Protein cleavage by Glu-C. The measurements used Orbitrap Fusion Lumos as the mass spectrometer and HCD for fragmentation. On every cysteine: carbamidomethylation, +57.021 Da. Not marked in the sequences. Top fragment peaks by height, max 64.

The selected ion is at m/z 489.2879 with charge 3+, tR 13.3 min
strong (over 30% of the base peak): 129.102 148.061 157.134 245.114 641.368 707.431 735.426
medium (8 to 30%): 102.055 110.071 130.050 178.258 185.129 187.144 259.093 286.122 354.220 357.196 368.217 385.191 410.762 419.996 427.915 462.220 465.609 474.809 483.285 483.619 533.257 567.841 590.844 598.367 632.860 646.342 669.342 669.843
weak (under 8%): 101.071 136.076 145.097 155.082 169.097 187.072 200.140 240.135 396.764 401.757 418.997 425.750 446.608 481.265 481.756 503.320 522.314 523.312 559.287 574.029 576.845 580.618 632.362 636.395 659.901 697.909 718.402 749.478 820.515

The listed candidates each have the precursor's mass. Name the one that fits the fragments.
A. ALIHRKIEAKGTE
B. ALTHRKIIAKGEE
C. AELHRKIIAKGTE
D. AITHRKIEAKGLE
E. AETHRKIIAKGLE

Answer: B

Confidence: confident, 99%
What each peak is:
102.06	Imm-E
110.07	Imm-H
130.05	y1-H2O
148.06	y1
157.13	a2
185.13	b2
187.07	int(GE)
200.14	int(AK)
259.09	y2-H2O
354.22	b6^2
401.76	b7-H2O^2
410.76	b7^2
427.92	y11^3
462.22	y4
465.61	y12^3
483.29	precursor-H2O^3
483.62	precursor-H2O^3 13C
522.31	y9^2
523.31	int(THRK)
533.26	y5
590.84	y10^2
632.36	y11-H2O^2
632.86	y11-NH3^2
641.37	y11^2
646.34	y6
659.90	b12^2
697.91	y12^2
707.43	b6
820.52	b7